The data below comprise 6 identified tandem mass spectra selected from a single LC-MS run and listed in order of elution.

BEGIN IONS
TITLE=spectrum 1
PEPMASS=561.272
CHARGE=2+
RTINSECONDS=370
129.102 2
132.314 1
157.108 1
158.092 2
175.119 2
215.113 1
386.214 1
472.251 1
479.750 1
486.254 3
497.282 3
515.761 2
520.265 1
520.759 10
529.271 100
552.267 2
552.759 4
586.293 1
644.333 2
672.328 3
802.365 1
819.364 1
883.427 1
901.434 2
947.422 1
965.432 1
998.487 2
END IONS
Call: RVSEAEM(+15.99)AGR (90%)
Peak assignments:
- 175.119: y1
- 965.432: y9
- 472.251: b4
- 672.328: b6
- 819.364: b7
- 947.422: b9
- 157.108: y1-H2O
- 158.092: y1-NH3
- 215.113: y2-NH3
- 386.214: y4-CH4SO
- 586.293: y6-CH4SO
- 802.365: y8-CH4SO
- 901.434: y9-CH4SO
- 883.427: b9-CH4SO
- 644.333: a6
- 529.271: prec-CH4SO²⁺
- 552.267: prec-H2O²⁺
- 552.759: prec-NH3²⁺

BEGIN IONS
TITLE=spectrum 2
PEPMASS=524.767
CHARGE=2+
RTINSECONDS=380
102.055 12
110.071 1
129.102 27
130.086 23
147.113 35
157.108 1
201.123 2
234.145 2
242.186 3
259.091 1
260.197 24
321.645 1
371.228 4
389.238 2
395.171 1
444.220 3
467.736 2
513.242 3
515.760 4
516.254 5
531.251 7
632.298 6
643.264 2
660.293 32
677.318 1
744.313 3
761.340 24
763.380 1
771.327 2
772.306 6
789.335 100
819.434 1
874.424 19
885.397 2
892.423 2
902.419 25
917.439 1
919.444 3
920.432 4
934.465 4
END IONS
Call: REASSEELK (99%)
Peak assignments:
- 147.113: y1
- 260.197: y2
- 389.238: y3
- 763.380: y7
- 892.423: y8
- 444.220: b4
- 531.251: b5
- 660.293: b6
- 789.335: b7
- 395.171: b7²⁺
- 902.419: b8
- 129.102: y1-H2O
- 130.086: y1-NH3
- 242.186: y2-H2O
- 371.228: y3-H2O
- 513.242: b5-H2O
- 643.264: b6-NH3
- 321.645: b6-H2O²⁺
- 771.327: b7-H2O
- 772.306: b7-NH3
- 885.397: b8-NH3
- 632.298: a6
- 761.340: a7
- 874.424: a8
- 515.760: prec-H2O²⁺
- 516.254: prec-NH3²⁺
- 259.091: int EE
- 102.055: immonium E

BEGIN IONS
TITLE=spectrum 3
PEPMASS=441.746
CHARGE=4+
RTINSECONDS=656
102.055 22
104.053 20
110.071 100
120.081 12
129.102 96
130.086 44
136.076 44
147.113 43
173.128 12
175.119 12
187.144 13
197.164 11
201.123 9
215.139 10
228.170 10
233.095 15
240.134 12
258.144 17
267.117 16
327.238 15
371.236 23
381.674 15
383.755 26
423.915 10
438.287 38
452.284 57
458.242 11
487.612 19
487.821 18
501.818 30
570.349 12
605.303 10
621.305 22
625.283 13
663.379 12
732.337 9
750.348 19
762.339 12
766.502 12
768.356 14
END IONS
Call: RRVLLQHVHEGYEK (90%)
Peak assignments:
- 147.113: y1
- 625.283: y5
- 762.339: y6
- 381.674: y6²⁺
- 766.502: b6
- 383.755: b6²⁺
- 452.284: b7²⁺
- 501.818: b8²⁺
- 570.349: b9²⁺
- 663.379: b11²⁺
- 129.102: y1-H2O
- 130.086: y1-NH3
- 258.144: y2-H2O
- 102.055: immonium E
- 110.071: immonium H
- 136.076: immonium Y

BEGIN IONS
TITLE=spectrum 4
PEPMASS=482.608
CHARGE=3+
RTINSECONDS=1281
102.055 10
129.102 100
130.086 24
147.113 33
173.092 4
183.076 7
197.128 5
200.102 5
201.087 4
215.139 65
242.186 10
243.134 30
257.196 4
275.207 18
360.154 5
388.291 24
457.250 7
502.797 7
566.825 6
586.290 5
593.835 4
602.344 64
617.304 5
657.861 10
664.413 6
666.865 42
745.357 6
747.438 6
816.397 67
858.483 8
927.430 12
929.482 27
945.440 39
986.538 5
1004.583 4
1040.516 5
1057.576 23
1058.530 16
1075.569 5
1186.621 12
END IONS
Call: LEAQTRPFDLKK (99%)
Peak assignments:
- 147.113: y1
- 275.207: y2
- 388.291: y3
- 747.438: y6
- 1004.583: y8
- 502.797: y8²⁺
- 566.825: y9²⁺
- 602.344: y10²⁺
- 666.865: y11²⁺
- 243.134: b2
- 1058.530: b9
- 129.102: y1-H2O
- 130.086: y1-NH3
- 257.196: y2-H2O
- 593.835: y10-NH3²⁺
- 657.861: y11-H2O²⁺
- 1040.516: b9-H2O
- 215.139: a2
- 173.092: int EA-CO
- 183.076: int EA-H2O
- 200.102: int AQ
- 201.087: int EA
- 242.186: int LK
- 360.154: int PFD
- 457.250: int AQTR
- 102.055: immonium E

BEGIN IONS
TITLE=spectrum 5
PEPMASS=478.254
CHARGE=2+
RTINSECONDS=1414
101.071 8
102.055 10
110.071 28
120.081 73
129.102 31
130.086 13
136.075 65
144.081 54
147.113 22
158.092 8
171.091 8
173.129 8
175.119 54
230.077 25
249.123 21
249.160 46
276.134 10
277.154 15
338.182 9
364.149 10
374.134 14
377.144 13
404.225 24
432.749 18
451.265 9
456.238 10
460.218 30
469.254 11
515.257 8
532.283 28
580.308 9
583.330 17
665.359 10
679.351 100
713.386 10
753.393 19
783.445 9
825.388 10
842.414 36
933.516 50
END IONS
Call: IYFQAASR (99%)
Peak assignments:
- 175.119: y1
- 404.225: y4
- 532.283: y5
- 679.351: y6
- 842.414: y7
- 277.154: b2
- 158.092: y1-NH3
- 515.257: y5-NH3
- 825.388: y7-NH3
- 249.160: a2
- 276.134: int FQ
- 101.071: immonium Q
- 120.081: immonium F
- 136.075: immonium Y

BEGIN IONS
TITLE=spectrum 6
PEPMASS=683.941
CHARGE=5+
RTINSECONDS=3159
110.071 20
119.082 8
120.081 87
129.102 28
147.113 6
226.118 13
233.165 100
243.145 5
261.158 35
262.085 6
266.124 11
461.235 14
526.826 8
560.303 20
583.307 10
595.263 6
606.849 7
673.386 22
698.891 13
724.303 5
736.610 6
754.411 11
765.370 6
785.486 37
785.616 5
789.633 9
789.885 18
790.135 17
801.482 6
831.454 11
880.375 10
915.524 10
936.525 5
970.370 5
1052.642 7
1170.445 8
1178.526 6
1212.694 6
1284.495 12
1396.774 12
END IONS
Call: FIVDGWHEMDAENPLHQPSPSLNKLVAENK (90%)
Peak assignments:
- 147.113: y1
- 461.235: y4
- 560.303: y5
- 673.386: y6
- 801.482: y7
- 915.524: y8
- 1212.694: y11
- 606.849: y11²⁺
- 1396.774: y13
- 698.891: y13²⁺
- 831.454: y15²⁺
- 936.525: y17²⁺
- 261.158: b2
- 129.102: y1-H2O
- 243.145: y2-H2O
- 754.411: y14-NH3²⁺
- 233.165: a2
- 226.118: int QP
- 266.124: int HQ
- 110.071: immonium H
- 120.081: immonium F

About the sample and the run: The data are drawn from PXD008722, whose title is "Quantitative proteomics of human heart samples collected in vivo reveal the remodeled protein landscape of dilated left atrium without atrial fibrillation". Species of origin: Homo sapiens. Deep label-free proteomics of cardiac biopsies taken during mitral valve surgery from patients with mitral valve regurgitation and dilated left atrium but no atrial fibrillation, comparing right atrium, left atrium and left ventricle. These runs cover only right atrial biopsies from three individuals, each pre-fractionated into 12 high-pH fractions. The sample: material: right atrium biopsy; clinical group: mitral valve regurgitation; fraction: 3. Digestion protease: trypsin. Data were collected with HCD fragmentation on Q Exactive.